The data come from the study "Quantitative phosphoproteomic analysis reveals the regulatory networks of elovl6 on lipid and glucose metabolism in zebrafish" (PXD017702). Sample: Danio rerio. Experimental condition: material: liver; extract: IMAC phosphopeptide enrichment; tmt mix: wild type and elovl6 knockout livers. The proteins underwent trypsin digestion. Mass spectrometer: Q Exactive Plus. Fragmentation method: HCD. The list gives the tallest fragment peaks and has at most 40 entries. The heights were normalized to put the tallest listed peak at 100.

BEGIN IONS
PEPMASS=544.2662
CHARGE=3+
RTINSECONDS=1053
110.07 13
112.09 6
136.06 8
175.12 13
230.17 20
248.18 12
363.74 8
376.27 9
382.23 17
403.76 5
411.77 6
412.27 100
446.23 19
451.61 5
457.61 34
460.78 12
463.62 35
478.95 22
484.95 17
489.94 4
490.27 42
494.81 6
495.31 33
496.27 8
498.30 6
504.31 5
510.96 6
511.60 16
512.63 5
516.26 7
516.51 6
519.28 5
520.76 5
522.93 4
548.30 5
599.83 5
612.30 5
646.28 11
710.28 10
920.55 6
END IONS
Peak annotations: y1 +R = 175.12, y4++ +PPK(tmt) = 363.74, y5++ +P = 412.27, y5-NH3++ = 403.76, y7-H3PO4++ = 495.31, b2-H3PO4 = 446.23, b4-H3PO4 = 710.28, precursor-H3PO4+++ = 511.60, precursor-CH4SO+++ = 522.93, immonium R-NH3 = 112.09, intact tag = 230.17
Rank 1: (tmt)-M(ox)S(ph)PS(ph)PPPK(tmt)R (0.99)
Calculated mass: 1629.7757 Da
Mass error: +0.7 ppm
Explained intensity: 42%
Backbone bonds with an ion: 3 of 8
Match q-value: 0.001
Species: Danio rerio
Residues whose order the peaks leave open: M1-S4, P6-K8